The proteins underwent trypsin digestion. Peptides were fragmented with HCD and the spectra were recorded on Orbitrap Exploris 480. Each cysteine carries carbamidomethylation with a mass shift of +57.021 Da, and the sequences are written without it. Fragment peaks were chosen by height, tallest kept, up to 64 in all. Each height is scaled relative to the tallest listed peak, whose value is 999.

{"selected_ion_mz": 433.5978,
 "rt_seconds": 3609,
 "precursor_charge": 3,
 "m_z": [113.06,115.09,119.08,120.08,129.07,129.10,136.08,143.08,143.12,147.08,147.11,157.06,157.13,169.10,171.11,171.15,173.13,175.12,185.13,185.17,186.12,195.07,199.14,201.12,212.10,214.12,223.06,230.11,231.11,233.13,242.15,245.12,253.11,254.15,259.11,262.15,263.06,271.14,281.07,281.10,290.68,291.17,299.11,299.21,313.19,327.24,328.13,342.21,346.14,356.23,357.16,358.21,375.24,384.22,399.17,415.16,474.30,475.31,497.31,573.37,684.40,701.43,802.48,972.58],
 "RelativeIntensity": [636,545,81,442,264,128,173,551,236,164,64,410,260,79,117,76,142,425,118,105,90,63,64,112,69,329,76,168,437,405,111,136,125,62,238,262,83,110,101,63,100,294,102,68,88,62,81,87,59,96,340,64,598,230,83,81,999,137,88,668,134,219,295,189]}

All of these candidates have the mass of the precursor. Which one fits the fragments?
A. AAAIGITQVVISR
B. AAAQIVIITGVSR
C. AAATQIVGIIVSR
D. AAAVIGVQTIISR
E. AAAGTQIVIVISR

A = AAAIGITQVVISR. Tally of matched b and y ions: 12 for A, 4 for B, 5 for C, 6 for D and 7 for E.

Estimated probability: 99%
Peak annotations:
474.30	y4
573.37	y5
375.24	y3
143.08	b2
115.09	a2
175.12	y1
214.12	b3
802.48	y7
262.15	y2
157.13	int AI-CO
143.12	int IG-CO
384.22	b5
701.43	y6
972.58	y9
230.11	int TQ
173.13	int IS-CO
245.12	y2-NH3
684.40	y6-NH3
185.13	int AI
171.11	int IG
201.12	int IS
242.15	int AIG
356.23	a5
186.12	a3
497.31	b6
313.19	int AAIG
342.21	y6-H2O^2
171.15	int VV-CO
212.10	int TQ-H2O
358.21	y3-NH3
199.14	int VV